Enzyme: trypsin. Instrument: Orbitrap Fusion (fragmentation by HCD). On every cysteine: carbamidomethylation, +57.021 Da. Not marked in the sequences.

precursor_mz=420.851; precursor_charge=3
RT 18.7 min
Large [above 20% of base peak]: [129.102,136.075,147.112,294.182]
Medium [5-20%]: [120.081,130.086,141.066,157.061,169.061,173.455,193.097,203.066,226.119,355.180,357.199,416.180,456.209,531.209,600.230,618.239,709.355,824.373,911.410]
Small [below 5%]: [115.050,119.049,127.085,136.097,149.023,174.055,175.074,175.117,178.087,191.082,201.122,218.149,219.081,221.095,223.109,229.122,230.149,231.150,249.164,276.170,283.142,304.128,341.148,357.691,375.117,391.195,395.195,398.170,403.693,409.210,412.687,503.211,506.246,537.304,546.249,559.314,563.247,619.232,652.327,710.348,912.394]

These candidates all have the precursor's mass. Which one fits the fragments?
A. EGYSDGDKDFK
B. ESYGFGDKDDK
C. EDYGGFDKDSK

A fits best.

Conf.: confident
Interpreted peaks: y1 = 147.112; y2 = 294.182; y3 = 409.210; y4 = 537.304; y5 = 652.327; y6 = 709.355; y6++ = 355.180; y7 = 824.373; y7++ = 412.687; y8 = 911.410; y8++ = 456.209; y1-H2O = 129.102; y1-NH3 = 130.086; y2-H2O = 276.170; y3-H2O = 391.195; y7-H2O++ = 403.693; b2-H2O = 169.061; internal SD = 203.066; internal SDGD = 375.117; internal DGDK = 416.180; immonium F = 120.081; immonium Y = 136.075